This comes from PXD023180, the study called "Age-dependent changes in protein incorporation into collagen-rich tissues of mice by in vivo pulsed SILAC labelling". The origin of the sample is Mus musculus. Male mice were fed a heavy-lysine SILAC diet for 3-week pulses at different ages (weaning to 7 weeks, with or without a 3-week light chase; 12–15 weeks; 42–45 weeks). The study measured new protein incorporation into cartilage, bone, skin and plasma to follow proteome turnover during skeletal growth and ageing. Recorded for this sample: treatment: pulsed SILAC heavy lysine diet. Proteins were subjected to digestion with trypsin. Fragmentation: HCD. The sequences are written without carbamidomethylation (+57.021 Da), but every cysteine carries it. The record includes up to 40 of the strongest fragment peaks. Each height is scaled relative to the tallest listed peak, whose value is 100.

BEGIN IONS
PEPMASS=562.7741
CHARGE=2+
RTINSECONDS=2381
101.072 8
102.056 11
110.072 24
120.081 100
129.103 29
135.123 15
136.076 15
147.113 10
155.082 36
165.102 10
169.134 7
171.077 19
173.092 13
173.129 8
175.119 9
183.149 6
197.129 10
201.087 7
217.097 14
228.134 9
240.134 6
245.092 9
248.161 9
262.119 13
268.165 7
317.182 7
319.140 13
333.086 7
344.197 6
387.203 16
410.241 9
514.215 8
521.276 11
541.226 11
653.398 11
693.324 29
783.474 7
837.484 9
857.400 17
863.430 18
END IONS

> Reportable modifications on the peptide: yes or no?
No, none to report.

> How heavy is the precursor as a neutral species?
Result 1123.534 Da; calc: (m/z − 1.00728) × 2.

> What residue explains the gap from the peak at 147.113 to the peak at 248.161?
It works out to 101.048, which fits threonine (T) (residue mass 101.048).

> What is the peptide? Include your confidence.
FNGLGDCLTK
Confidence: 0.99

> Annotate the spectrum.
147.113 y1 +K, 248.161 y2 +T, 521.276 y4 +CL, 693.324 y6 +GD, 863.430 y8 +GL, 262.119 b2 +FN, 319.140 b3 +G, 129.103 y1-18, 245.092 b2-17, 228.134 int(GLG), 333.086 int(GDC), 120.081 imm(F)

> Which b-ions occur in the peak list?
b2 and b3.

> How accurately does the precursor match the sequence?
Taking 562.7739 as the calculated m/z, the error equals +0.4 ppm.

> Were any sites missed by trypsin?
No site was missed.